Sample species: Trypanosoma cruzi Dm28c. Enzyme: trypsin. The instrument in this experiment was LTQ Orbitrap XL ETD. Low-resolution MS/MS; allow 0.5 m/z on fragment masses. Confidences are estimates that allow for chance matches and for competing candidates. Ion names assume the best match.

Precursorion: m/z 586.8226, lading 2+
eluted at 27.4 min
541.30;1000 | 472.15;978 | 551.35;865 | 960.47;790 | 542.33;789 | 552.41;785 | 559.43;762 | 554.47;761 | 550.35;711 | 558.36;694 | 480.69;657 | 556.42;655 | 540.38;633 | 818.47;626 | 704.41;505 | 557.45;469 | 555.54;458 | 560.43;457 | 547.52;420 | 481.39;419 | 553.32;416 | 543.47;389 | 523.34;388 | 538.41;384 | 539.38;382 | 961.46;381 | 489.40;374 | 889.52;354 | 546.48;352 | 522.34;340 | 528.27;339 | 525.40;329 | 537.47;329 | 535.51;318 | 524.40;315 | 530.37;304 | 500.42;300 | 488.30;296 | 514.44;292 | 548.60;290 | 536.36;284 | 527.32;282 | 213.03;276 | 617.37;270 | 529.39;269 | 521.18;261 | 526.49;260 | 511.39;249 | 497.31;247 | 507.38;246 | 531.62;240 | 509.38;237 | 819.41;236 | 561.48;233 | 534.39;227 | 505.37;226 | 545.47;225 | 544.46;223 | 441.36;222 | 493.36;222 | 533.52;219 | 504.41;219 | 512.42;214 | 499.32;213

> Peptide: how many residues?
11 amino acid residues.

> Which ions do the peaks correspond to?
489.40: y4
617.37: y5
704.41: y6
818.47: y7
889.52: y8
960.47: y9
530.37: y10++
213.03: b2
556.42: b6
819.41: y7 isotope
961.46: y9 isotope

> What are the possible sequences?
LVAANSQNTVR
Est. probability: 99%

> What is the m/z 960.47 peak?
At m/z 960.47 the ion is y9, which denotes the last 9 residues (AANSQNTVR), charge 1+.

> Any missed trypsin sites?
Count: 0.

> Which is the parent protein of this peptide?
Ras-related protein rab-5 (TCDM_07749, V5D9W7), residues 170 to 180.

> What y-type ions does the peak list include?
y4, y5, y6, y7, y8, y9 and y10.